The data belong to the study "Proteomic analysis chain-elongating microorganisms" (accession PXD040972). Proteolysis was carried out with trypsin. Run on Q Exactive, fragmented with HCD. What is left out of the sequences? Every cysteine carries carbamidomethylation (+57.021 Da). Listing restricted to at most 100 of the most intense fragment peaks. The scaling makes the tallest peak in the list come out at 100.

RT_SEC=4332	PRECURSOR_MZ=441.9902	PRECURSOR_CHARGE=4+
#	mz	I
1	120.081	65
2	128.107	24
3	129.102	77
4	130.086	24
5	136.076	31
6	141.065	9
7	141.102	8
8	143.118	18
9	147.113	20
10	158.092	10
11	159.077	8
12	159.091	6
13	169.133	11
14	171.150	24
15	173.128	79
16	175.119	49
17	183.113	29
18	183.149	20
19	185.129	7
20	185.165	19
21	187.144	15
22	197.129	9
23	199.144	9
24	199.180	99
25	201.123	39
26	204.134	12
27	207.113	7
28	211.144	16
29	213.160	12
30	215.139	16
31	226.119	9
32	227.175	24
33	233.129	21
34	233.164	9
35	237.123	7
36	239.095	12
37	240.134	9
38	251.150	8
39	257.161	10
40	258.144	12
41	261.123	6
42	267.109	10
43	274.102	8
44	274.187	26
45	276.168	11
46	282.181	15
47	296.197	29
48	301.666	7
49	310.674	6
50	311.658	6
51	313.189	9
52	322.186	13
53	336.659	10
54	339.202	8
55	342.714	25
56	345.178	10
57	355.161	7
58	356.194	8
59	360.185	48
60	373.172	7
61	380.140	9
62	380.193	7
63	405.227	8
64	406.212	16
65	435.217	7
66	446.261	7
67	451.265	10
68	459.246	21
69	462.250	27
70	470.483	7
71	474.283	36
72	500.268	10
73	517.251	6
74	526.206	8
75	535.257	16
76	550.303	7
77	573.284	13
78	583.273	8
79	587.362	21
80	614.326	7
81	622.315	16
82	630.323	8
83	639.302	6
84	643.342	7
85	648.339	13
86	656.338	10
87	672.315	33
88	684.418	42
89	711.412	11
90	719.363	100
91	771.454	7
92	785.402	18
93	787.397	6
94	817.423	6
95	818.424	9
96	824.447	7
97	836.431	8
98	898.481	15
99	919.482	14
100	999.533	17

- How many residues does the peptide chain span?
  15 residues in total.

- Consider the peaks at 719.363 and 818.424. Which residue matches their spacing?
  Taking the difference yields 99.061, in agreement with valine (V), residue mass 99.068.

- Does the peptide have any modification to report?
  Negative.

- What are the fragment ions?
  y1 +R	175.12
y2 +F	322.19
y3 +H	459.25
y4 +Y	622.32
y4²⁺	311.66
y5 +P	719.36
y5²⁺	360.19
y6 +V	818.42
y7 +T	919.48
y14⁴⁺	405.23
b2 +FK	276.17
b6	648.34
y1-NH3	158.09
y9-H2O²⁺	550.30
b6-H2O	630.32
b14-NH3²⁺	787.40
SEG internal	274.10
KSE internal	345.18
SEGV internal	373.17
imm F	120.08
imm Y	136.08

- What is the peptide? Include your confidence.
  FKSEGVVVTVPYHFR
Match confidence: 99%
Likely co-fragmented peptide: ILVTLLHEMQK, charge 3, m/z 442.26; its peaks: y1 147.11, b2 227.18, y3 406.21, y4 535.26, y5 672.32, y6 785.40, y7 898.48, y8 999.53